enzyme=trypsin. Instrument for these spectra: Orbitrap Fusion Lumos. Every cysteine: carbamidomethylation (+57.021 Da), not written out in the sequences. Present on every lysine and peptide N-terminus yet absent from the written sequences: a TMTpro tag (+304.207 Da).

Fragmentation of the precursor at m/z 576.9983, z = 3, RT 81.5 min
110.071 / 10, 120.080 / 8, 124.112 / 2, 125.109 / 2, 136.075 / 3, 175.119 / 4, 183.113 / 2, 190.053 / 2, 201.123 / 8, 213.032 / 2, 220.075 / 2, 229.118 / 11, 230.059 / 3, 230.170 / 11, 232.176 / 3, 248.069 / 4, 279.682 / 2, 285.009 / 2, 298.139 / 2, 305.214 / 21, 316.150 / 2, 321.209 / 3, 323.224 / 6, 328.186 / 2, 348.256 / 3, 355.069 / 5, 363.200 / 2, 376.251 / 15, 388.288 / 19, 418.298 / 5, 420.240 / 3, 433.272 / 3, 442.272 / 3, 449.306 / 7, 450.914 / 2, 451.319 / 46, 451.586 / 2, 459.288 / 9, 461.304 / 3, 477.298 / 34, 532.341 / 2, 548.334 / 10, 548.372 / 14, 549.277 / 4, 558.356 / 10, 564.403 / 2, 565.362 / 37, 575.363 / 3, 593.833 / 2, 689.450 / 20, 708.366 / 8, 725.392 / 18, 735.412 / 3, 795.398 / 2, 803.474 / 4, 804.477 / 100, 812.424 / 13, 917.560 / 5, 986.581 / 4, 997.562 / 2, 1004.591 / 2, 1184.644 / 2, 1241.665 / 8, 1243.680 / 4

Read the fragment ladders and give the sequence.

For the precursor at m/z 576.9983 in charge state 3+, the neutral mass is 1727.973 Da.

y series, reading in from the C-terminus, initial value water plus a proton (19.018):
y1 451.319: +432.301 = K(+304.21)
y2 565.362: +114.043 = N
y3 725.392: +160.030 = C(+57.02)
y4 812.424: +87.032 = S
Final y -> MH+: 916.56 = a gap of unknown composition

b fragments, read from the N-terminus, starting with one proton (1.007):
b1 376.251: +375.244 = A with the terminal +304.21
b2 477.298: +101.047 = T
b4 689.450: +212.152 = a gap that fits L/I + V (order open)
b5 804.477: +115.027 = D
b6 917.560: +113.083 = L/I
b7 1004.591: +87.031 = S
From the end of the b ladder to the whole peptide (MH+, less water): 706.38 = a gap of unknown composition

From these steps alone: AT{212.152}DLSCNK. Mass does not tell L from I, so L stands for either.

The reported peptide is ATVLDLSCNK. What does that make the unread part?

- VL: calculated 212.152, observed 212.152
Its calculated mass is 1727.974 Da, and the precursor gives 1727.973.

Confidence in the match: 0.99
Assigned peaks: 451.319 y1, 565.362 y2, 725.392 y3, 363.200 y3²⁺, 812.424 y4, 376.251 b1, 477.298 b2, 689.450 b4, 804.477 b5, 917.560 b6, 1004.591 b7, 548.334 y2-NH3, 708.366 y3-NH3, 795.398 y4-NH3, 459.288 b2-H2O, 558.356 b3-H2O, 986.581 b7-H2O, 348.256 a1, 449.306 a2, 548.372 a3, 183.113 internal-TV-H2O, 201.123 internal-TV, 220.075 internal-SC-CO, 229.118 internal-LD, 230.059 internal-SC-H2O, 248.069 internal-SC, 298.139 internal-DLS-H2O, 316.150 internal-DLS, 328.186 internal-VLD, 305.214 intact tag